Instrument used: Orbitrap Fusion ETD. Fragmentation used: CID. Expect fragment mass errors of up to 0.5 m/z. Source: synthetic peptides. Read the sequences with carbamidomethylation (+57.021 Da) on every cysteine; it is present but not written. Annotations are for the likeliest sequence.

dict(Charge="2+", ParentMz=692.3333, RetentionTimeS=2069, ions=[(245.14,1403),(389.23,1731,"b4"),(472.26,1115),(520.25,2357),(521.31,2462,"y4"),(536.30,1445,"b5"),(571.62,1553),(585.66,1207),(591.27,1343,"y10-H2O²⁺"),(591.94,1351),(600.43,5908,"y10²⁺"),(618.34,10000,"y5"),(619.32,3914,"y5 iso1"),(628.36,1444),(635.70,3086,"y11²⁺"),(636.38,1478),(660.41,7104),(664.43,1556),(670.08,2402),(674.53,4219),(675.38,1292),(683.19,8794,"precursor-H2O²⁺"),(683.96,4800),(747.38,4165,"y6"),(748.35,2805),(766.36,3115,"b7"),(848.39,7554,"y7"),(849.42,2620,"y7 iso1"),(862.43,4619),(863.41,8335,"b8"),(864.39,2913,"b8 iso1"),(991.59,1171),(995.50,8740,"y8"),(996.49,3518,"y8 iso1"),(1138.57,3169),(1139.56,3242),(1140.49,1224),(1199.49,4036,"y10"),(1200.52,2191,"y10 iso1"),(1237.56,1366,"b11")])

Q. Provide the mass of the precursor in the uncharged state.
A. 1382.652 Da = 2 × (m/z − 1.00728).

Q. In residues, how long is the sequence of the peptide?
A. The peptide has 12 residues.

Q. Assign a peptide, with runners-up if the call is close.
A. IAGM[Oxidation]FTEPTSWK, 0.99

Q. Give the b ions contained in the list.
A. b4, b5, b7, b8 and b11.

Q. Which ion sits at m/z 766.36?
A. The annotation at m/z 766.36 is b7, which stands for the first 7 residues (IAGMFTE), charge 1+.

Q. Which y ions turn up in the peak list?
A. y4, y5, y6, y7, y8, y10 and y11.